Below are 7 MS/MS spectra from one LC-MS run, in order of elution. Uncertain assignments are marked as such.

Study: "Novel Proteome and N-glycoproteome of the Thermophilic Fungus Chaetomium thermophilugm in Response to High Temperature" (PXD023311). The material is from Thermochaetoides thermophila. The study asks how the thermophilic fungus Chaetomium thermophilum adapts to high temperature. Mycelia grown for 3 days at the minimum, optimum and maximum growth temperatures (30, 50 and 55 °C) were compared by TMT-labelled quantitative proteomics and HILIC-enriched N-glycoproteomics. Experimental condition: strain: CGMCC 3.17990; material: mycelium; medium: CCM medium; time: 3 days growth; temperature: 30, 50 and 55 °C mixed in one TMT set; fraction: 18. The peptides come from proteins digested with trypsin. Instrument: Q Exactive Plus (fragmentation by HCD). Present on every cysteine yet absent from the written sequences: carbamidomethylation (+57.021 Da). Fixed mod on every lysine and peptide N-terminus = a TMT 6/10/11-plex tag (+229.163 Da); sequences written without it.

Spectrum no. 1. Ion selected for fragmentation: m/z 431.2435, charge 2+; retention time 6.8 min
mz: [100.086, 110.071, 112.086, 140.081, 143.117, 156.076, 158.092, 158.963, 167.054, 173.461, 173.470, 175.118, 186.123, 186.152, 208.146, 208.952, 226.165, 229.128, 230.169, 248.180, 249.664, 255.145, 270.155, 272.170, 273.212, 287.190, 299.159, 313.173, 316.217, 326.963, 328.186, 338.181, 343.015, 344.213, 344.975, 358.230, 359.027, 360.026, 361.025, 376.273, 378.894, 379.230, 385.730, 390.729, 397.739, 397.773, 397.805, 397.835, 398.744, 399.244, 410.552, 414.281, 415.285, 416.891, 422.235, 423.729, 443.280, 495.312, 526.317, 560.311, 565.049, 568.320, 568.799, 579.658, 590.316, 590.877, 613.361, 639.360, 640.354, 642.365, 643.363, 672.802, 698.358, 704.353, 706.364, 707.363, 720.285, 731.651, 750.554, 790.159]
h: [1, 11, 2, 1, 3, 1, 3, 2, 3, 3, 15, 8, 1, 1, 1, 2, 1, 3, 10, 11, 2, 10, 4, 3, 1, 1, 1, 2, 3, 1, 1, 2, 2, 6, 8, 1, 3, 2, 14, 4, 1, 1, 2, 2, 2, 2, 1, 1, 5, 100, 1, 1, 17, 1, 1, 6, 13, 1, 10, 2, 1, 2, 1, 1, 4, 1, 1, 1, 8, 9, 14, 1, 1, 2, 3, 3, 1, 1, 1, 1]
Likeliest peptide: unknown

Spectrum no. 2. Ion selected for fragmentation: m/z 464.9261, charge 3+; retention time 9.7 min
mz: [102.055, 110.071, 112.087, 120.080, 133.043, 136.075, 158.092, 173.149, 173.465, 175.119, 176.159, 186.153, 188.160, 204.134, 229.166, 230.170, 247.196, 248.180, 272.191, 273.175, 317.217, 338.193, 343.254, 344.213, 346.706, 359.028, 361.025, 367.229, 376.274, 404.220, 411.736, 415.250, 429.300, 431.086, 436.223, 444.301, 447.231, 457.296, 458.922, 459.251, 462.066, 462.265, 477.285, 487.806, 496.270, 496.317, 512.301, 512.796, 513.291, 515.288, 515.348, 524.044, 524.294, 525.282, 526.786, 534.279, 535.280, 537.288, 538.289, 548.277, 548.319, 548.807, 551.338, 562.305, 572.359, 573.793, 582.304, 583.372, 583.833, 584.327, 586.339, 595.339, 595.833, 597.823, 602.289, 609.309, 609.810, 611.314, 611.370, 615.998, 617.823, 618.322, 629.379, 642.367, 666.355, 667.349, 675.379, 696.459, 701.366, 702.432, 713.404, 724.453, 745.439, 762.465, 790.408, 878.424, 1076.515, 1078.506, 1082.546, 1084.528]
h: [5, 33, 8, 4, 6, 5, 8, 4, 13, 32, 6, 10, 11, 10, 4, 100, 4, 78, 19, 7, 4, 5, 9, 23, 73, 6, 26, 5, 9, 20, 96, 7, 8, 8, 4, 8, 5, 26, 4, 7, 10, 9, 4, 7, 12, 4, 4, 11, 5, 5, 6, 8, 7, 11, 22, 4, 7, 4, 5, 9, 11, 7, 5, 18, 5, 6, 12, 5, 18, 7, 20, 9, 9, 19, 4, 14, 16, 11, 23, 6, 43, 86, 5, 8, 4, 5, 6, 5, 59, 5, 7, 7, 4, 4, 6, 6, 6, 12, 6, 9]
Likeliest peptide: NLEDCKR - medium, 65%
Ion assignments: immonium E (102.06), immonium R-NH3 (112.09), immonium C(cam) (133.04), y1-NH3 (158.09), y1 (175.12), intact tag (230.17), y3-NH3++ (338.19), b1 (344.21), y3++ (346.71), y4++ (404.22), a2 (429.30), b2 (457.30), parent-H2O+++ (458.92), parent-NH3+++ (459.25), y2-NH3 (515.35), y6++ (525.28), b3 (586.34), y3-NH3 (675.38), b4 (701.37), y4-NH3 (790.41)

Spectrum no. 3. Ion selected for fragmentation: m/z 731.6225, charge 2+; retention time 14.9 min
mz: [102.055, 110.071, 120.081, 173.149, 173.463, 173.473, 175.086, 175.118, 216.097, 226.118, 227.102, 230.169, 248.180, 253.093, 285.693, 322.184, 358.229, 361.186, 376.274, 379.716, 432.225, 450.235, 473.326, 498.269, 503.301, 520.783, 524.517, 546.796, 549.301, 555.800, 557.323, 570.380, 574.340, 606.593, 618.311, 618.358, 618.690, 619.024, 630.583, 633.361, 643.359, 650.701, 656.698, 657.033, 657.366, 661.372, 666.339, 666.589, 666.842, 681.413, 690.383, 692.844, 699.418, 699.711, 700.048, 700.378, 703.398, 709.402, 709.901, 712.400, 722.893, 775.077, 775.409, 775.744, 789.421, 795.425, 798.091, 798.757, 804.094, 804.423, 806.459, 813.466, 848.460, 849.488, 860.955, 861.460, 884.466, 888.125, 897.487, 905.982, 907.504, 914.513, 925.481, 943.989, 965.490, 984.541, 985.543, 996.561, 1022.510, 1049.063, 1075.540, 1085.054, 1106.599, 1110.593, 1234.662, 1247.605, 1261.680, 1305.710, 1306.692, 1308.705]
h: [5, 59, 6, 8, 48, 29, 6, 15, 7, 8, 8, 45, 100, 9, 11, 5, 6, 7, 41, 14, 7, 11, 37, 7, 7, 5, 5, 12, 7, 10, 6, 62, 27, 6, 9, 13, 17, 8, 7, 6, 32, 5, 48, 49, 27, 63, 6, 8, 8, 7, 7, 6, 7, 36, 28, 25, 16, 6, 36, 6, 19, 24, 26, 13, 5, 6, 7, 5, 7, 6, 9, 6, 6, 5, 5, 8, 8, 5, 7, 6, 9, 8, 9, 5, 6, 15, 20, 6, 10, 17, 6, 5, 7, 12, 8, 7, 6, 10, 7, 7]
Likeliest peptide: unidentified

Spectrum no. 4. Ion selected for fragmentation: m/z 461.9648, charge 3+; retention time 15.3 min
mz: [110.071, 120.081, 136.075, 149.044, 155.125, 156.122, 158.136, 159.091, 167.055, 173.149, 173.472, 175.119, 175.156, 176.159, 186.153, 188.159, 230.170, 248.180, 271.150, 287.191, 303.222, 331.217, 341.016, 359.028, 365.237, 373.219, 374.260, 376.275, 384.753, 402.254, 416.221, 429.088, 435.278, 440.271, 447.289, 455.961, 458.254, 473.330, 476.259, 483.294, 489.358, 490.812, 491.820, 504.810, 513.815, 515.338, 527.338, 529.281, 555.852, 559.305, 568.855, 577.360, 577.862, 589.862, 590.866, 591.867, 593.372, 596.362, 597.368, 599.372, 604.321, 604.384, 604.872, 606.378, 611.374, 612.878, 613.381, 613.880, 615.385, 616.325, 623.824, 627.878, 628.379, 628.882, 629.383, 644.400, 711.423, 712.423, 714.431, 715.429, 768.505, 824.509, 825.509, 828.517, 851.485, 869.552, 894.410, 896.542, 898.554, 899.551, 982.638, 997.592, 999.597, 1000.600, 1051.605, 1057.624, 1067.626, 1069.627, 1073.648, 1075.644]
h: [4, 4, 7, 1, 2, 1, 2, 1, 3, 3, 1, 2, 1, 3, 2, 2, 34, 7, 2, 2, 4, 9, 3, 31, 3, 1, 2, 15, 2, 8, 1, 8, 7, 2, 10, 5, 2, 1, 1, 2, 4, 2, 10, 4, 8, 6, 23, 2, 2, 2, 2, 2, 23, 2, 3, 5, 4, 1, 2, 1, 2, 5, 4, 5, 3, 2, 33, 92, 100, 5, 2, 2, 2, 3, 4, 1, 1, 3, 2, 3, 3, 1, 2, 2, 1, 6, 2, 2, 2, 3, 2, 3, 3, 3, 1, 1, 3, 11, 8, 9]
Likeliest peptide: not identified

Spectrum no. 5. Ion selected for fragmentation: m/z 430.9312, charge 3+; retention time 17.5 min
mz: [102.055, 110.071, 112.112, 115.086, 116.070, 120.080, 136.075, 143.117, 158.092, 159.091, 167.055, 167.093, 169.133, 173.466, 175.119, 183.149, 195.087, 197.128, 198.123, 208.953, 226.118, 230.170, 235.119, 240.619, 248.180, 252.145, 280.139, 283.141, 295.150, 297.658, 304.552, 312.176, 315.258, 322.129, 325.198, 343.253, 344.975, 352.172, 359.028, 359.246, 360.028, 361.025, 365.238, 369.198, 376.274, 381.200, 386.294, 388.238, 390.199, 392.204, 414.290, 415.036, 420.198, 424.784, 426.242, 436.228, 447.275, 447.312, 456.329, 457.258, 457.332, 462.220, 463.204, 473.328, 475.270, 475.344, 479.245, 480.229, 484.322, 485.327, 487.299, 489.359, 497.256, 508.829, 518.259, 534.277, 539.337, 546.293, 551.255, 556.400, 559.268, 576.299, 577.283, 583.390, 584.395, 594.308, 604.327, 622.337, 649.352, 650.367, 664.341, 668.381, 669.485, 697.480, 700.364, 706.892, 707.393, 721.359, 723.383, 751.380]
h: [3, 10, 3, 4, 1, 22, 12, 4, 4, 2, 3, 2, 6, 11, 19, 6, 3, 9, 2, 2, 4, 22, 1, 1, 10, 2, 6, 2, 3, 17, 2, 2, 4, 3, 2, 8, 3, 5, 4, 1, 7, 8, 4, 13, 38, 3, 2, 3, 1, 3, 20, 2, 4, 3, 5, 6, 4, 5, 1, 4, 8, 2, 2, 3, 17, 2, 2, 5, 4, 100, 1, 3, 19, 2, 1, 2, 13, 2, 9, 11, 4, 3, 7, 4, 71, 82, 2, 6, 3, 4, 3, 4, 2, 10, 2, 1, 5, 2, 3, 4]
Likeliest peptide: LAAVLPQGHR - high, 99%
Backbone bonds with an ion: 9 of 9
Protein: histone acetyltransferase (CTHT_0050310, G0SCV1)
Order taken from the database: none
Ion assignments: immonium H (110.07), y1-NH3 (158.09), internal-GH-CO (167.09), y1 (175.12), internal-GH (195.09), internal-PQ-CO (198.12), internal-PQ (226.12), intact tag (230.17), y4-NH3++ (240.62), internal-PQG (283.14), y2-NH3 (295.15), y5++ (297.66), y2 (312.18), a1 (315.26), b1 (343.25), y3-NH3 (352.17), y3 (369.20), a2 (386.29), b2 (414.29), internal-PQGH (420.20), a3 (457.33), y4-H2O (479.25), y4-NH3 (480.23), b3 (485.33), y4 (497.26), a4 (556.40), y5-NH3 (577.28), b4 (584.40), y5 (594.31), a5 (669.49), b5 (697.48), y6 (707.39)

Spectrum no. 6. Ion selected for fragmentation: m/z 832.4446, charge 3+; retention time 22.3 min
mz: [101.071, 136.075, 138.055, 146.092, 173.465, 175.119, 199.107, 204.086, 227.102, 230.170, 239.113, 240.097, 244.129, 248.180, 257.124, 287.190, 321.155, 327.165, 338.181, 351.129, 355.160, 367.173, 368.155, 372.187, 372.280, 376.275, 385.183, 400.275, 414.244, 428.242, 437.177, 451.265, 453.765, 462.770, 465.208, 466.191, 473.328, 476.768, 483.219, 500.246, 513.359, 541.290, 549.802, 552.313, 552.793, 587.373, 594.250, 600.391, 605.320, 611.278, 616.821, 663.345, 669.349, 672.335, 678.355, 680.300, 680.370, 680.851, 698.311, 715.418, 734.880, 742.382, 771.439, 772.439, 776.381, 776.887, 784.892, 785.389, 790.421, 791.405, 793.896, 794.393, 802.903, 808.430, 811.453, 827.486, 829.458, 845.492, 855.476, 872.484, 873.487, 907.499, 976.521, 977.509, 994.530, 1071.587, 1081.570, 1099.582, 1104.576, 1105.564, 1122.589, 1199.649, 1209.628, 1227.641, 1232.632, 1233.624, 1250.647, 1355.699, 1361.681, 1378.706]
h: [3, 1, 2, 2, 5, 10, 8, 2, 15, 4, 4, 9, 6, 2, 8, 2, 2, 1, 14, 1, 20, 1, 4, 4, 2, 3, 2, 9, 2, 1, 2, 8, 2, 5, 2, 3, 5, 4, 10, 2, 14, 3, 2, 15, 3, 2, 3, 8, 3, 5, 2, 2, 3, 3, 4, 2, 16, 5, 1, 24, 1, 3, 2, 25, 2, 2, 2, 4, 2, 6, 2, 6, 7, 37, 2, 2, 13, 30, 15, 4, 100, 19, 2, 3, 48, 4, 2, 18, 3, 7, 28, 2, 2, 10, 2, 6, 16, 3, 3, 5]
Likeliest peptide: none found

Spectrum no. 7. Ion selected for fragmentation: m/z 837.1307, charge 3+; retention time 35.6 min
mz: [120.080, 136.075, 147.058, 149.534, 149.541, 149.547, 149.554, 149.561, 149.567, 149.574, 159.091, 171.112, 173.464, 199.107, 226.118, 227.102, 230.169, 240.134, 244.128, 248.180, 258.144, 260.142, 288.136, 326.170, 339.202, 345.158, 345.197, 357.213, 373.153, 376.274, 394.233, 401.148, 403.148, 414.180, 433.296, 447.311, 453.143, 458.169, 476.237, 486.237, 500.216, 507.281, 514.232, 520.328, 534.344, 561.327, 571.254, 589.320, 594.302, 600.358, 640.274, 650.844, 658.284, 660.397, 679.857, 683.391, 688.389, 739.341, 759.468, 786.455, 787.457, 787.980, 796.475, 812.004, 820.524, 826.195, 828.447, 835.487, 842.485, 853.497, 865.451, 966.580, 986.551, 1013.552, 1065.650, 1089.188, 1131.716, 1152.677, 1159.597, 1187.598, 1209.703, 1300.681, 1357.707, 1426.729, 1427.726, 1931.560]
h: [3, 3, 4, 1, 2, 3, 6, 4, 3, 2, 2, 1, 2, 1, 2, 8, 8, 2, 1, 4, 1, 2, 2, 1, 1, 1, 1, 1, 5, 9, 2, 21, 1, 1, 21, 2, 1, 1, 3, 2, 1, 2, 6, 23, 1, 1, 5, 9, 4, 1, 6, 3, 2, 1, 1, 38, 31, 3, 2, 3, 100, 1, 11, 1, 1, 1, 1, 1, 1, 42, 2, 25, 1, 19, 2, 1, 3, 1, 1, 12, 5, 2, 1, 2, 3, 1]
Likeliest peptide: not identified